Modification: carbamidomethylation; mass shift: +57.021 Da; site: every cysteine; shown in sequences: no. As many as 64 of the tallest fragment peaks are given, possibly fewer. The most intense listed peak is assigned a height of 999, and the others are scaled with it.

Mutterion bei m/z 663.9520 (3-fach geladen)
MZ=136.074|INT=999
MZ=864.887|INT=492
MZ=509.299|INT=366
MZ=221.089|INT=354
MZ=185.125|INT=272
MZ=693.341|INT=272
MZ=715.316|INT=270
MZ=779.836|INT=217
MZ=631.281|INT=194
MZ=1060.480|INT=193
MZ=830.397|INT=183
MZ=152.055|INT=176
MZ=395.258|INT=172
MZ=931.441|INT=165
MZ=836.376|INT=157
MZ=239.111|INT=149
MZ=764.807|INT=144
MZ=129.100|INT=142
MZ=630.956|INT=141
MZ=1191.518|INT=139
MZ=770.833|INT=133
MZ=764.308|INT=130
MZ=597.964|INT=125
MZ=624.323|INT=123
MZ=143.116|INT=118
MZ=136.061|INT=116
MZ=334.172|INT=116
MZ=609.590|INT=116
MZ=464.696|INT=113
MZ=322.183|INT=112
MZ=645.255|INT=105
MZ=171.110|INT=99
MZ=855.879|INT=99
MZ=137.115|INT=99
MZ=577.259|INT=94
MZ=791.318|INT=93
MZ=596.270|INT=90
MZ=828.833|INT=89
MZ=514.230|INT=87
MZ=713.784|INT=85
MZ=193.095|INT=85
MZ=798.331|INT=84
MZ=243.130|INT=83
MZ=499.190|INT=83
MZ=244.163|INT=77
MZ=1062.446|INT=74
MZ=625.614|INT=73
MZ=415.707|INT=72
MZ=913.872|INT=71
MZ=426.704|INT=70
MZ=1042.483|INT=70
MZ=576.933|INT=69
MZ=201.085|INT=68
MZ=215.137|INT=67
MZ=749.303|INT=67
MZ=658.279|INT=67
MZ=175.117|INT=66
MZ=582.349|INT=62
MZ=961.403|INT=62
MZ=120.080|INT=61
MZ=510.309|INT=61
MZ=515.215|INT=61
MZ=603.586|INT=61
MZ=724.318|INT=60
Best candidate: YGLETHMETHS(+79.97)DNPLR(+10.01), 99%
PTMs: phosphorylation on S11 and a heavy SILAC label on R16; Monoisotopic mass: 1988.8327 Da; Organism: Homo sapiens; Observed mass: 1988.834 Da; Residues the ladder does not order: M7-E8, P14-L15
Annotation: {"136.074": "Imm-Y", "864.887": "y_15-H3PO4++", "509.299": "y_4", "221.089": "b_2", "185.125": "y_1", "693.341": "y_6-H3PO4", "715.316": "y_12-H3PO4++", "779.836": "y_13-H3PO4++", "631.281": "p-H3PO4+++", "1060.480": "y_9-H3PO4", "830.397": "y_7-H3PO4", "395.258": "y_3", "931.441": "y_8-H3PO4", "836.376": "y_14-H3PO4++", "239.111": "int. TH", "764.807": "y_12++ iso1", "1191.518": "y_10-H3PO4", "764.308": "y_12++", "624.323": "y_5", "143.116": "int. GL-CO", "334.172": "b_3", "609.590": "y_15+++", "464.696": "y_7++", "645.255": "y_10++", "171.110": "int. GL", "791.318": "y_6", "596.270": "y_10-H3PO4++", "828.833": "y_13++", "713.784": "y_11++", "193.095": "a_2", "243.130": "int. LE", "499.190": "int. ETHM", "1062.446": "b_9", "415.707": "y_7-H3PO4++", "913.872": "y_15++", "215.137": "int. LE-CO", "749.303": "b_13-H3PO4++", "961.403": "b_8", "510.309": "y_4 iso1", "515.215": "y_8++"}

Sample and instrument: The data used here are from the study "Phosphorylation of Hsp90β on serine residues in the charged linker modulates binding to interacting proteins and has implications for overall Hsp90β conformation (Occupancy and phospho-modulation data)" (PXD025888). Sample organism: Homo sapiens. Data were collected on Orbitrap Fusion.